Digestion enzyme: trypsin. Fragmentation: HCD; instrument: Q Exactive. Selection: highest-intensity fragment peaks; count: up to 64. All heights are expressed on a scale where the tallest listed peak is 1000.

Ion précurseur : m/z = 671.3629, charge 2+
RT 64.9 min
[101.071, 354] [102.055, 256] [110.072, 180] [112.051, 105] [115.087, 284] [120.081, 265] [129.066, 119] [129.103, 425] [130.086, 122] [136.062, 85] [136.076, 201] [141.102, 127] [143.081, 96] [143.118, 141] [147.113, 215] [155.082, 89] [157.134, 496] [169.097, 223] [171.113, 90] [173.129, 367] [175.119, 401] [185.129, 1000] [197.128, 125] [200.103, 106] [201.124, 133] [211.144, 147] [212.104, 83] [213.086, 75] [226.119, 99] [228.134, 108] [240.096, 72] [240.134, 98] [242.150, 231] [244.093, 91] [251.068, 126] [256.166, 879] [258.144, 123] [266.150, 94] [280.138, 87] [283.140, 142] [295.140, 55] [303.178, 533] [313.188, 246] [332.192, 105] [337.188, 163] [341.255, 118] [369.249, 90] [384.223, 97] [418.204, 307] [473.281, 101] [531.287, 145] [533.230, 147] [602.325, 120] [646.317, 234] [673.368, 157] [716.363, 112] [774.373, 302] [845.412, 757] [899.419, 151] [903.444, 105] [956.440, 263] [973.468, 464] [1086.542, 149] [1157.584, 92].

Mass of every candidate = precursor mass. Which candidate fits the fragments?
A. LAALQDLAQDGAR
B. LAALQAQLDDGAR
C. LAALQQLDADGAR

The answer is LAALQAQLDDGAR, option B. b and y ions matched: 10 for A, 12 for B and 10 for C.

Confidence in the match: 90%
Annotated peaks: 175.119 -> y1 | 303.178 -> y3 | 418.204 -> y4 | 533.230 -> y5 | 646.317 -> y6 | 774.373 -> y7 | 845.412 -> y8 | 973.468 -> y9 | 1157.584 -> y11 | 185.129 -> b2 | 256.166 -> b3 | 369.249 -> b4 | 956.440 -> y9-17 | 157.134 -> a2 | 341.255 -> a4 | 115.087 -> AA-28 internal | 129.066 -> GA internal | 143.081 -> AA internal | 200.103 -> QA internal | 242.150 -> LQ internal | 244.093 -> DGA internal | 313.188 -> ALQ internal | 384.223 -> AALQ internal | 101.071 -> immonium Q